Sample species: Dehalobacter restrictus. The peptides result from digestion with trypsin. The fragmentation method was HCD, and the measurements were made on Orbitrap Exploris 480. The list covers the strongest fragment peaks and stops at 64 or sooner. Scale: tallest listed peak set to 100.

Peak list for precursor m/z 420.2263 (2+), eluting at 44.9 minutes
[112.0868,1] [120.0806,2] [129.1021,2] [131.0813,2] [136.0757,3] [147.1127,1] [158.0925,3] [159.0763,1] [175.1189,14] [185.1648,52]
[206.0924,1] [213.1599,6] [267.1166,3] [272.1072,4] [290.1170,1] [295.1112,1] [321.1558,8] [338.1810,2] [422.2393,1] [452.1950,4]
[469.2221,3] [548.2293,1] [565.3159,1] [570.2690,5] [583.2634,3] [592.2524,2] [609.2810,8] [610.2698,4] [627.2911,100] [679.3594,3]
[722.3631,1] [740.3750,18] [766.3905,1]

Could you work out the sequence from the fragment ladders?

Precursor: m/z 420.2263; charge: 2+; neutral mass: 838.438 Da.

We read the y series from the C-terminus, starting from water plus a proton (19.018):
y1 175.1189: +156.1011 = R
y2 338.1810: +163.0621 = Y
y3 469.2221: +131.0411 = M
y4 570.2690: +101.0469 = T
y5 627.2911: +57.0221 = G
y6 740.3750: +113.0839 = L/I
Step from the final y ion to the whole peptide (MH+): 99.07 = V

Spectrum assigned to VIGTMYR (calc. 838.437 Da). Note that the steps do not separate L from I.

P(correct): 99%
Peaks accounted for:
ion	m/z
imm(R-NH3)	112.09
int(GT-CO)	131.08
imm(Y)	136.08
y(1)-NH3	158.09
int(GT)	159.08
y(1)	175.12
a(2)	185.16
b(2)	213.16
int(MY-CO)	267.12
int(GTM-H2O)	272.11
int(GTM)	290.12
int(MY)	295.11
y(2)-NH3	321.16
y(2)	338.18
y(3)-NH3	452.20
y(3)	469.22
y(4)	570.27
y(5)-H2O	609.28
y(5)-NH3	610.27
y(5)	627.29
y(6)-H2O	722.36
y(6)	740.38